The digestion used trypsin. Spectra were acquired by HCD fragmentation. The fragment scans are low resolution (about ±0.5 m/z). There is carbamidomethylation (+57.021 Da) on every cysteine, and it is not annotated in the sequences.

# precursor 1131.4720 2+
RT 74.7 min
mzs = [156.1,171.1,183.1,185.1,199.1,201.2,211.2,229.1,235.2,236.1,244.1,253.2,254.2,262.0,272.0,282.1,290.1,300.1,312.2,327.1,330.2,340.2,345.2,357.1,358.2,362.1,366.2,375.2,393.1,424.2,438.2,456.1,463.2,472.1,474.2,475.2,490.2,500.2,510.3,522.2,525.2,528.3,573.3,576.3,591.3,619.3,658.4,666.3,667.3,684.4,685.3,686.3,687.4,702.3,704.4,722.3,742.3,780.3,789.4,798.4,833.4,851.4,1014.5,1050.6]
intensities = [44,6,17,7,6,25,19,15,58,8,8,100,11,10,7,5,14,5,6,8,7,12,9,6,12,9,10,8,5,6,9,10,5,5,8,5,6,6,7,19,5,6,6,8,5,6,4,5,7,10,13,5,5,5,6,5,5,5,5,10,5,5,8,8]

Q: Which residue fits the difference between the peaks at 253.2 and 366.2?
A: For a gap of 113.0, the match is leucine or isoleucine (L/I), with residue mass 113.1.

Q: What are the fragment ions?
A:
156.1	y1
253.2	y2
366.2	y3
658.4	y5
789.4	y6
1050.6	y8
229.1	b2
358.2	b3
619.3	b5
235.2	y2-H2O
211.2	b2-H2O
340.2	b3-H2O
500.2	b4-H2O
702.3	b6-H2O
201.2	a2
330.2	a3
490.2	a4
591.3	a5

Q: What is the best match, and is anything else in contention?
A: EVECTTYSEICTMEYIPH [high, 90%]; alternatively EVECTTYSEICTMEYLPH [very low, 10%]

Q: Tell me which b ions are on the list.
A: b2, b3 and b5.

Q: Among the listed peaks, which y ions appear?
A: y1, y2, y3, y5, y6 and y8.

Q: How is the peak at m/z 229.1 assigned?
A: m/z 229.1 represents b2, namely the first 2 residues (EV), charge 1+.